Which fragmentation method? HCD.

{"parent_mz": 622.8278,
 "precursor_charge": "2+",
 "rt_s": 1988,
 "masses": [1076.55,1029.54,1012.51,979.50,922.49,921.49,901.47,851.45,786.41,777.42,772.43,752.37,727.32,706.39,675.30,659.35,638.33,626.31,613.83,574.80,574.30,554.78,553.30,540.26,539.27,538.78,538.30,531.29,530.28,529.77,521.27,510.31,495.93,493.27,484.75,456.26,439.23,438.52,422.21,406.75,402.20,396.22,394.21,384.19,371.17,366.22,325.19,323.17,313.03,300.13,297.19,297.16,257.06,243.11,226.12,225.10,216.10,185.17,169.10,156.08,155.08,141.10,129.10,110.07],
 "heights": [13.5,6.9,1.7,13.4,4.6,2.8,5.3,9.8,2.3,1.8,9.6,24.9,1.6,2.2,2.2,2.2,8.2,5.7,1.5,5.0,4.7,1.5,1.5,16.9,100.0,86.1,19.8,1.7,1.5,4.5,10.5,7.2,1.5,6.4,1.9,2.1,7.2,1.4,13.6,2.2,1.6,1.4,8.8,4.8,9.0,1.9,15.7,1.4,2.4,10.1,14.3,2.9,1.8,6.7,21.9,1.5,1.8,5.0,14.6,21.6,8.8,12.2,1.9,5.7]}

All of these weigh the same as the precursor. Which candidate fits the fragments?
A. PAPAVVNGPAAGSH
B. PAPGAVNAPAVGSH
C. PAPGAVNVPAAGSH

Candidate C: PAPGAVNVPAAGSH. Matched fragment ions of the b and y series: 11 for A, 15 for B and 18 for C.

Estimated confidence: 0.99
Assigned peaks: imm H 110.07; a2 141.10; int PG 155.08; y1 156.08; b2 169.10; int AGS 216.10; y2-H2O 225.10; int APG 226.12; y2 243.11; y3 300.13; b4 323.17; int PGAV 325.19; a5 366.22; y4 371.17; int PAAGS 384.19; b5 394.21; int PGAVN 439.23; b6 493.27; y12-H2O²⁺ 529.77; int PGAVNV 538.30; y12²⁺ 538.78; y6 539.27; y13²⁺ 574.30; y13²⁺ M+1 574.80; precursor-H2O²⁺ 613.83; y7 638.33; b8 706.39; y8 752.37; b9-NH3 786.41; y9 851.45; y10 922.49; y11 979.50; y12 1076.55